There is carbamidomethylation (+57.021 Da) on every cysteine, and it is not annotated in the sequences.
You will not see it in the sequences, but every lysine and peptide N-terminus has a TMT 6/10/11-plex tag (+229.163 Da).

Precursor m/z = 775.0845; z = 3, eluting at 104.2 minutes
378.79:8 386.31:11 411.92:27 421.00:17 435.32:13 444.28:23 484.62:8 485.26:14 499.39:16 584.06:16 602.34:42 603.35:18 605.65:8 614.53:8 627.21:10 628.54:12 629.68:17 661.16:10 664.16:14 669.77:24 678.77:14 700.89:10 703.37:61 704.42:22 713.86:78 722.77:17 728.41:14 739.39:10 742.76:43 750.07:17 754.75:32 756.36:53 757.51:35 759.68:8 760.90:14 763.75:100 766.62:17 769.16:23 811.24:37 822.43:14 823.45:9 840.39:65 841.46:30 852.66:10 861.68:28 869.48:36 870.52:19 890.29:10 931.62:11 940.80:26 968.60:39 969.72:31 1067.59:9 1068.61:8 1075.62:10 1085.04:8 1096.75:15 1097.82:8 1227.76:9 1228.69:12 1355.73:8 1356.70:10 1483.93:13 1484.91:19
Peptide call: GVLQELVQCNIHTGTPTAR (confidence 0.99)
Elemental formula: C96[13C]4H168N29[15N]O31S; Calculated monoisotopic mass: 2322.2317 Da; Bond coverage: 12 of 18; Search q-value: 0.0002; Protein: Auxin transport protein BIG (PAPYR_8637, A0ABQ8UET3); Taxon: Paratrimastix pyriformis; Observed mass: 2322.232 Da
Explained peaks:
444.28,y4
602.34,y6
703.37,y7
840.39,y8
1067.59,y10
614.53,y11++
1355.73,y12
678.77,y12++
386.31,b2
499.39,b3
756.36,b5
869.48,b6
968.60,b7
1096.75,b8
1483.93,b11
742.76,b11++
811.24,b12++
861.68,b13++
890.29,b14++
940.80,b15++
822.43,y8-H2O
739.39,b5-NH3
931.62,b15-H2O++
769.16,precursor-H2O+++
603.35,y6 isotope
704.42,y7 isotope
841.46,y8 isotope
870.52,b6 isotope
1097.82,b8 isotope

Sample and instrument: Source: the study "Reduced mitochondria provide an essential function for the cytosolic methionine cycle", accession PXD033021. The sample was prepared from Paratrimastix pyriformis. Conditions of this sample: material: cells; tmt channels: differential centrifugation subcellular fractions (LOPIT). Enzyme: trypsin. The spectra come from Orbitrap Fusion, and fragmentation was by CID. Expect fragment mass errors of up to 0.5 m/z.